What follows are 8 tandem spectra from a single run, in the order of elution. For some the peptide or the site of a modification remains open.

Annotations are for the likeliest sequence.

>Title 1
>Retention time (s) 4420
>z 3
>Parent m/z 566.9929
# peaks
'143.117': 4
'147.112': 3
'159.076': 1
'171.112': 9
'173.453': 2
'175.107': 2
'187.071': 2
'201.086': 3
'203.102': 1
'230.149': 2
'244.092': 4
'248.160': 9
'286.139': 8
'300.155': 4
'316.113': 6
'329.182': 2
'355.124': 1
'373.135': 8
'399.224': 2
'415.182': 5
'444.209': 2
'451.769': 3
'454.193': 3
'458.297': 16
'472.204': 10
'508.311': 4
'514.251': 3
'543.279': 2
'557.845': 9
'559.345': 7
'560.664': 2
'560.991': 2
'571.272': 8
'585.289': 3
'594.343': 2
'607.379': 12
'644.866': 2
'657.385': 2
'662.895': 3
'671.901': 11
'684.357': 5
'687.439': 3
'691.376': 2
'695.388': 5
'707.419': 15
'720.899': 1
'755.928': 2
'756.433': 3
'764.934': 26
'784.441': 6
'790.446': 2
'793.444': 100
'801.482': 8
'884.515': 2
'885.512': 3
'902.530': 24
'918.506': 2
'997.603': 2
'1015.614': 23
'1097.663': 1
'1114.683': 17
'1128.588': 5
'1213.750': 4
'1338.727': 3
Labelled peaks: 147.112 = y1, 248.160 = y2, 458.297 = y4, 559.345 = y5, 687.439 = y6, 801.482 = y7, 902.530 = y8, 451.769 = y8²⁺, 1015.614 = y9, 508.311 = y9²⁺, 1114.683 = y10, 557.845 = y10²⁺, 1213.750 = y11, 607.379 = y11²⁺, 671.901 = y12²⁺, 707.419 = y13²⁺, 764.934 = y14²⁺, 793.444 = y15²⁺, 171.112 = b2, 286.139 = b3, 585.289 = b6, 684.357 = b7, 1338.727 = b13, 230.149 = y2-H2O, 884.515 = y8-H2O, 885.512 = y8-NH3, 997.603 = y9-H2O, 1097.663 = y10-NH3, 662.895 = y12-H2O²⁺, 755.928 = y14-H2O²⁺, 143.117 = a2, 560.991 = p-H2O³⁺, 159.076 = internal-DA-CO, 187.071 = internal-DA, 201.086 = internal-AE, 244.092 = internal-GDA, 300.155 = internal-AEV, 316.113 = internal-DAE, 329.182 = internal-ITN, 373.135 = internal-GDAE, 399.224 = internal-AEVV, 415.182 = internal-DAEV, 756.433 = y14-H2O²⁺ M+1
Proposed peptide: IGDAEVVITNKTPITK (high)
Theoretical neutral mass: 1697.9564 Da

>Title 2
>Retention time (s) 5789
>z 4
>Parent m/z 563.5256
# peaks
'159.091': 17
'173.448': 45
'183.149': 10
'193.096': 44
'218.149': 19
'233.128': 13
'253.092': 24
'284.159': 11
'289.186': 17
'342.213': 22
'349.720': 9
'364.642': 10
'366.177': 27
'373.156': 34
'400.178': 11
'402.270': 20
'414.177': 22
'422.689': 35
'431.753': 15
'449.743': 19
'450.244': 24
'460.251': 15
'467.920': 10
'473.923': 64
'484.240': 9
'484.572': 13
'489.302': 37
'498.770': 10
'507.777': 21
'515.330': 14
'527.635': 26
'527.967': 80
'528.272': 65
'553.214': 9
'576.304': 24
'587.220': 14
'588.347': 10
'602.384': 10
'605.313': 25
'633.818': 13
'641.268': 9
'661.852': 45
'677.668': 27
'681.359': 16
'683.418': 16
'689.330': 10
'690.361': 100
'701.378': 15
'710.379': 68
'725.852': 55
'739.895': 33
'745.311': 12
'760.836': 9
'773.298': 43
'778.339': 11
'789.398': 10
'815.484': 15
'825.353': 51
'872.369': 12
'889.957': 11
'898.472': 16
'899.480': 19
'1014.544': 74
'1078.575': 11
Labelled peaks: 218.149 = y2, 289.186 = y3, 402.270 = y4, 489.302 = y5, 602.384 = y6, 1014.544 = y10, 507.777 = y10²⁺, 576.304 = y11²⁺, 633.818 = y12²⁺, 690.361 = y13²⁺, 739.895 = y14²⁺, 889.957 = y16²⁺, 677.668 = y18³⁺, 587.220 = b5, 773.298 = b6, 872.369 = b7, 760.836 = b13²⁺, 825.353 = b14²⁺, 899.480 = y9-H2O, 450.244 = y9-H2O²⁺, 498.770 = y10-H2O²⁺, 681.359 = y13-H2O²⁺, 193.096 = a2, 253.092 = internal-DH, 366.177 = internal-LDH, 553.214 = internal-DHNW, 159.091 = imm(W)
Proposed peptide: GYDHNWVLDHPEGELSLAAK (high)
Theoretical neutral mass: 2250.0705 Da

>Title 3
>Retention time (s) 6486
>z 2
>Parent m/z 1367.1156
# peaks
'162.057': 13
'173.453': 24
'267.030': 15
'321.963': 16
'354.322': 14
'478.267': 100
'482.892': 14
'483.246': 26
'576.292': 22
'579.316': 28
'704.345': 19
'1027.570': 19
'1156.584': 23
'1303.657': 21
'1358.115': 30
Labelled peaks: 478.267 = y4, 579.316 = y5, 576.292 = b5, 704.345 = b6, 1027.570 = b9, 1303.657 = b11, 1358.115 = p-H2O²⁺
Proposed peptide: GSQFRQPLLEFSGAC[+58.0055]AGC[+58.0055]GETPYAK (fairly high)

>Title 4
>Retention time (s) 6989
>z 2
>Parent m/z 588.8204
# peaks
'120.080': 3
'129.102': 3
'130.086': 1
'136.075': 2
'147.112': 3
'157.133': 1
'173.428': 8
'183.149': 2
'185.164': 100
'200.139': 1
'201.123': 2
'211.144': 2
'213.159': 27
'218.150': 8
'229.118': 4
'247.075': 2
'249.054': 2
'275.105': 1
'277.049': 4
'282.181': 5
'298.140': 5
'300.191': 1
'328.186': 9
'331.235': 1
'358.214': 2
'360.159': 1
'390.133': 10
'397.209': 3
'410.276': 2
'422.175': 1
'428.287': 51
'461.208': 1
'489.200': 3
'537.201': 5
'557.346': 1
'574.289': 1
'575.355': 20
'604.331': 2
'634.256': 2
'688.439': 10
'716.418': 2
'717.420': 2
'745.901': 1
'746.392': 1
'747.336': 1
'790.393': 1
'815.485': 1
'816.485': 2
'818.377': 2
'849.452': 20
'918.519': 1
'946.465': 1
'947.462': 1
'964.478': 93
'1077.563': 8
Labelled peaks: 147.112 = y1, 218.150 = y2, 331.235 = y3, 428.287 = y4, 575.355 = y5, 688.439 = y6, 849.452 = y7, 964.478 = y8, 1077.563 = y9, 213.159 = b2, 328.186 = b3, 489.200 = b4, 129.102 = y1-H2O, 130.086 = y1-NH3, 200.139 = y2-H2O, 201.123 = y2-NH3, 410.276 = y4-H2O, 946.465 = y8-H2O, 185.164 = a2, 300.191 = a3, 461.208 = a4, 183.149 = internal-PI-CO, 211.144 = internal-PI, 229.118 = internal-ID, 249.054 = internal-DC[+58.0055]-CO, 275.105 = internal-C[+58.0055]L, 277.049 = internal-DC[+58.0055], 282.181 = internal-PIA, 358.214 = internal-LFP, 390.133 = internal-IDC[+58.0055], 422.175 = internal-C[+58.0055]LF, 537.201 = internal-DC[+58.0055]LF, 120.080 = imm(F), 947.462 = y8-H2O M+1
Proposed peptide: VIDC[+58.0055]LFPIAK (fairly high)

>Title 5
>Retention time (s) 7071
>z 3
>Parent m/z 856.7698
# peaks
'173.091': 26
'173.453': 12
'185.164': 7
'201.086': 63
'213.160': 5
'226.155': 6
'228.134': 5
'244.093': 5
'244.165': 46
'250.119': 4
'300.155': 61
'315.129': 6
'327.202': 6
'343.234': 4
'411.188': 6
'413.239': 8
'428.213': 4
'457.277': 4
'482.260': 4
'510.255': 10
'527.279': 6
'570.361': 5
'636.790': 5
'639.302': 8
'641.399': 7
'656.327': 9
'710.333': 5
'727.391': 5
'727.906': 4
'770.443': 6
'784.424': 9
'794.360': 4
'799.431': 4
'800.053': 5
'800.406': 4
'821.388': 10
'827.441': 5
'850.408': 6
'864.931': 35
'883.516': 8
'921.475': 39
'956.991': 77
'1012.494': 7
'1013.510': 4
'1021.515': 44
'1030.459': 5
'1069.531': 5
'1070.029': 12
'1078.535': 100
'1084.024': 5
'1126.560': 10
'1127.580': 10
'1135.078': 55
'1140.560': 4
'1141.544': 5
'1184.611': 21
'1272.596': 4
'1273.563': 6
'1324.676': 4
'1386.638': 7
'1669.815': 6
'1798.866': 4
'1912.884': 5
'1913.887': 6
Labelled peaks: 244.165 = y2, 343.234 = y3, 457.277 = y4, 570.361 = y5, 641.399 = y6, 770.443 = y7, 883.516 = y8, 784.424 = y14²⁺, 864.931 = y15²⁺, 921.475 = y16²⁺, 956.991 = y17²⁺, 1021.515 = y18²⁺, 1078.535 = y19²⁺, 1135.078 = y20²⁺, 1184.611 = y21²⁺, 201.086 = b2, 300.155 = b3, 413.239 = b4, 527.279 = b5, 656.327 = b6, 1798.866 = b16, 226.155 = y2-H2O, 1069.531 = y19-H2O²⁺, 1070.029 = y19-NH3²⁺, 1126.560 = y20-NH3²⁺, 510.255 = b5-NH3, 639.302 = b6-NH3, 710.333 = b7-NH3, 173.091 = a2, 185.164 = internal-VL-CO, 213.160 = internal-VL, 228.134 = internal-LN, 244.093 = internal-NE, 315.129 = internal-NEA, 327.202 = internal-VLN, 428.213 = internal-LNEA
Proposed peptide: AEVLNEALC[+58.0055]NARVEDIEALNVPK (fairly high)

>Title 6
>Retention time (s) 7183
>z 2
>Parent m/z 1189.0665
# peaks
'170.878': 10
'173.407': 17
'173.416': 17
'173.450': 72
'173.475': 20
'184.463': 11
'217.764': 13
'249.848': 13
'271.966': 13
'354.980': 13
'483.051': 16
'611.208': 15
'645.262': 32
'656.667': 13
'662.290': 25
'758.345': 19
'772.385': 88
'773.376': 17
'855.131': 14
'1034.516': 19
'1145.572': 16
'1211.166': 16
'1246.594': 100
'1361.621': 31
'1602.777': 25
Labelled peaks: 772.385 = y6, 1034.516 = y8, 1246.594 = y10, 1361.621 = y11, 1602.777 = y13, 662.290 = b6, 645.262 = b6-NH3, 758.345 = b7-NH3
Proposed peptide: NGNYNVIQIDPDYVPEEIER (fairly high)
Theoretical neutral mass: 2376.1234 Da

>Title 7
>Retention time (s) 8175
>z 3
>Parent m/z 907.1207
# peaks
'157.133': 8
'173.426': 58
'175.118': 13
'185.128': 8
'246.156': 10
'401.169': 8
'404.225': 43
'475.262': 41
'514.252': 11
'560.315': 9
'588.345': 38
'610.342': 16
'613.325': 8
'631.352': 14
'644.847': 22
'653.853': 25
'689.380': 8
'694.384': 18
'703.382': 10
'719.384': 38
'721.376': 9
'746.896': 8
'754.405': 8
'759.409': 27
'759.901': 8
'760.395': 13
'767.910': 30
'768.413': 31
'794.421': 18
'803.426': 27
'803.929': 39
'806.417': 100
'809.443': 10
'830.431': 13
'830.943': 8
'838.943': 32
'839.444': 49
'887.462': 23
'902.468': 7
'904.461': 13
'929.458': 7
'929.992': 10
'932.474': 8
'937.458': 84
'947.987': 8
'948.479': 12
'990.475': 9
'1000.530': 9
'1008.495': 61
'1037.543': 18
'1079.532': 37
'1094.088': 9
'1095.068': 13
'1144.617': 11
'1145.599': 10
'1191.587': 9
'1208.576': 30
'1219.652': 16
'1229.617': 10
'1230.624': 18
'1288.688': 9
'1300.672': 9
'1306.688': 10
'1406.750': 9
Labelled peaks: 175.118 = y1, 246.156 = y2, 560.315 = y5, 631.352 = y6, 759.409 = y7, 887.462 = y8, 1229.617 = y11, 1300.672 = y12, 401.169 = b4, 514.252 = b5, 613.325 = b6, 760.395 = b7, 990.475 = b9
Proposed peptide: AAEEIVFETVTTGAANDIQQATNVAR (fairly high)
Theoretical neutral mass: 2718.3461 Da

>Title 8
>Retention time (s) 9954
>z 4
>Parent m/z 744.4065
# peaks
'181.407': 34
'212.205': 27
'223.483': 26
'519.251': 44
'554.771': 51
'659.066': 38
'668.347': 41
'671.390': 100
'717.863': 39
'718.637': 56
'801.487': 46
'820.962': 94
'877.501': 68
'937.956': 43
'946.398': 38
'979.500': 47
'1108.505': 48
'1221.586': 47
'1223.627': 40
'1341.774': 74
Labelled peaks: 801.487 = y7, 1341.774 = y12, 671.390 = y12²⁺, 820.962 = y15²⁺, 877.501 = y16²⁺, 519.251 = b8²⁺, 1108.505 = b9, 554.771 = b9²⁺, 1221.586 = b10
Proposed peptide: LYRPFC[+58.0055]AQALIDAIPDTVKVISVLDR (low)

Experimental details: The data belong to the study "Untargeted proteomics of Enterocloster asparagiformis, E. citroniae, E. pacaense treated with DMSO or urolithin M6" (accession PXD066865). The protease here was trypsin. Instrument: Orbitrap Fusion.